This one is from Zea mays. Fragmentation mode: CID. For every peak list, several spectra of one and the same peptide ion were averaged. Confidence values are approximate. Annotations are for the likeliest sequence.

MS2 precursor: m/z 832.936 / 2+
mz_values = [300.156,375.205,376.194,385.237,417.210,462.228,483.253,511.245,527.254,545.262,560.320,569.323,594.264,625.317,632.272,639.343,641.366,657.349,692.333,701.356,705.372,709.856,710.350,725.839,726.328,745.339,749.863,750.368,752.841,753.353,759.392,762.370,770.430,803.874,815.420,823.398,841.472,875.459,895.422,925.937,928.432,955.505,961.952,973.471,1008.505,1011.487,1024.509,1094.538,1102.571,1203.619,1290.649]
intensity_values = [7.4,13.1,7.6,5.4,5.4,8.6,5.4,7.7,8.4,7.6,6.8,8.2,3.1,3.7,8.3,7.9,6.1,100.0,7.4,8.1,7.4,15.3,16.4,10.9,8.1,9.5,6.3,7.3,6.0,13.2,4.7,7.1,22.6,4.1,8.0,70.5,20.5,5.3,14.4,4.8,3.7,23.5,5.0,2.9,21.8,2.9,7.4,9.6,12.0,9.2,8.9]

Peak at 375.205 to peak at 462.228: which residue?
With a residue mass of 87.032, serine (S) matches the gap of 87.023.

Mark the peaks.
m/z 657.349: y6+
m/z 770.430: y7+
m/z 841.472: y8+
m/z 955.505: y9+
m/z 1102.571: y10+
m/z 1203.619: y11+
m/z 1290.649: y12+
m/z 709.856: y13++
m/z 759.392: y14++
m/z 375.205: b3+
m/z 462.228: b4+
m/z 710.350: b6+
m/z 895.422: b8+
m/z 1008.505: b9+
m/z 639.343: y6-H2O+
m/z 701.356: y13-NH3++
m/z 545.262: b5-H2O+
m/z 692.333: b6-H2O+
m/z 511.245: internal-PADQV

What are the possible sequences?
FVQSTFNALPADQVK [99%]

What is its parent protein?
Phosphoglucomutase, cytoplasmic 2 (P93805), residues 40 to 54.